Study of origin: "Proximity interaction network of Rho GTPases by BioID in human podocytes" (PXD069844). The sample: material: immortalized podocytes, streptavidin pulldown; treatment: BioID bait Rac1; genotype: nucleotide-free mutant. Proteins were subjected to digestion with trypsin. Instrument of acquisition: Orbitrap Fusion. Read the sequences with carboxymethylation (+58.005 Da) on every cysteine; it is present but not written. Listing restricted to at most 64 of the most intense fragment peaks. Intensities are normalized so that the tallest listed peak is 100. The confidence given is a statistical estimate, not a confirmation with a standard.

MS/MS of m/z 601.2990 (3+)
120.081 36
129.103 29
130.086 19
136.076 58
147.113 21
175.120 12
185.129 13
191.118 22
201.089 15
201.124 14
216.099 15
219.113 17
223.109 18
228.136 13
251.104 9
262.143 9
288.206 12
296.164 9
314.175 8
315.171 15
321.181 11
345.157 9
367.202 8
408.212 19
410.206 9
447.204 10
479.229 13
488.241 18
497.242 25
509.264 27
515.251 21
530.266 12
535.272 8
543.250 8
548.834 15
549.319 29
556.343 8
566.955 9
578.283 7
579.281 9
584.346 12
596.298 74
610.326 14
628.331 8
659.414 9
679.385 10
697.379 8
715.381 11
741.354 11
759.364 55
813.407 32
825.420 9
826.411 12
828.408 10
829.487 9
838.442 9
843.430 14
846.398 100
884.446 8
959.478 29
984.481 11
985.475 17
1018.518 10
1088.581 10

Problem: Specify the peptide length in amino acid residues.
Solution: Residues: 17.

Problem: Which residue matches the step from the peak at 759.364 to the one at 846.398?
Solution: Subtraction gives 87.034, which matches the residue mass of serine (S) (87.032).

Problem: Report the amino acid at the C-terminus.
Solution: Lysine [K].

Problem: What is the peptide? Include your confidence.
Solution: EALNSLSQLSYSTSSSK
Match confidence: firm
Other contenders: none found

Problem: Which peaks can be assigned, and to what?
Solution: 129.103 = y_1-H2O+ | 130.086 = y_1-NH3+ | 136.076 = imm(Y) | 147.113 = y_1+ | 185.129 = int. AL | 201.089 = b_2+ | 201.124 = int. SL | 216.099 = int. SQ | 223.109 = int. SY-CO | 228.136 = int. LN | 251.104 = int. SY | 296.164 = b_3-H2O+ | 314.175 = b_3+ | 315.171 = int. LNS | 321.181 = y_3+ | 408.212 = y_4+ | 410.206 = b_4-H2O+ | 497.242 = b_5-H2O+ | 509.264 = y_5+ | 515.251 = b_5+ | 535.272 = y_10-H2O++ | 578.283 = y_6-H2O+ | 579.281 = y_11-NH3++ | 596.298 = y_6+ | 610.326 = b_6-H2O+ | 628.331 = b_6+ | 715.381 = b_7+ | 741.354 = y_7-H2O+ | 759.364 = y_7+ | 825.420 = b_8-H2O+ | 826.411 = b_8-NH3+ | 828.408 = y_16-NH3++ | 843.430 = b_8+ | 846.398 = y_8+ | 959.478 = y_9+

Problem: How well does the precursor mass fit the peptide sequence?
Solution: Expected m/z 601.2987; deviation +0.6 ppm.

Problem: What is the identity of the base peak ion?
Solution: Assignment for m/z 846.398: y_8+, i.e. the last 8 residues (SYSTSSSK), charge 1+.